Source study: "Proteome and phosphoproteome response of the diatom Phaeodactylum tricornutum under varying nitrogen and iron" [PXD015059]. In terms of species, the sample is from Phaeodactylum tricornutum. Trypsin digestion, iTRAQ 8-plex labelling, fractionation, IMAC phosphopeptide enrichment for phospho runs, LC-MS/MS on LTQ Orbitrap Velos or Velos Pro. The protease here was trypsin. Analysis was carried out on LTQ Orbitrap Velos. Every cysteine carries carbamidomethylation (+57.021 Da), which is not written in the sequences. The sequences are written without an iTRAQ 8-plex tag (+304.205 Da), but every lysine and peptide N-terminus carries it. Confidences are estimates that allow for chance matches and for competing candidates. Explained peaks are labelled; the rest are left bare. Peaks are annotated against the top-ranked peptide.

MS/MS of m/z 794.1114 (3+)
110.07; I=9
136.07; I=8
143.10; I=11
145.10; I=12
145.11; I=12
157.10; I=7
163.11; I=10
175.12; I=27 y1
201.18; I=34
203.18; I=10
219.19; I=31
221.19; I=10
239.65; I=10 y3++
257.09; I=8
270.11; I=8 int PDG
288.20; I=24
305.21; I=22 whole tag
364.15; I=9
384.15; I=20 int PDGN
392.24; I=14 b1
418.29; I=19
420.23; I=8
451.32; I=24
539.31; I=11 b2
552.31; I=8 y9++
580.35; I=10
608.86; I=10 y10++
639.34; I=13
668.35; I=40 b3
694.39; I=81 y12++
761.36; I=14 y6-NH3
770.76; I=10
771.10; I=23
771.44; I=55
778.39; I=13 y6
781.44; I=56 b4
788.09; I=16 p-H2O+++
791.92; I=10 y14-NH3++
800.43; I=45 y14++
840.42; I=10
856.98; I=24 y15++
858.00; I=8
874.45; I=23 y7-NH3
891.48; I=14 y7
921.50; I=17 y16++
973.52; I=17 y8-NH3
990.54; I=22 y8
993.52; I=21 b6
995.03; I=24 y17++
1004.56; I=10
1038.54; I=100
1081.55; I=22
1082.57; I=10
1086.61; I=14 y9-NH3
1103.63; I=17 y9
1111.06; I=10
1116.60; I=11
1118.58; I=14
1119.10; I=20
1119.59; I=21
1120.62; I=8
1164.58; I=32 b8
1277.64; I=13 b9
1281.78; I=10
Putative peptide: SFELPDGNIIVIGNERFR
Probability correct: 90%
Modified residues: only the fixed ones; Formula: C100[13C]7H170N29[15N]O31; Calculated monoisotopic mass: 2379.2853 Da; Precursor error: +11.3 ppm; Matched intensity: 51%; Bond coverage: 12 of 17; Residues the ladder does not order: P5-D6, G7-N8, G13-E15, R16-F17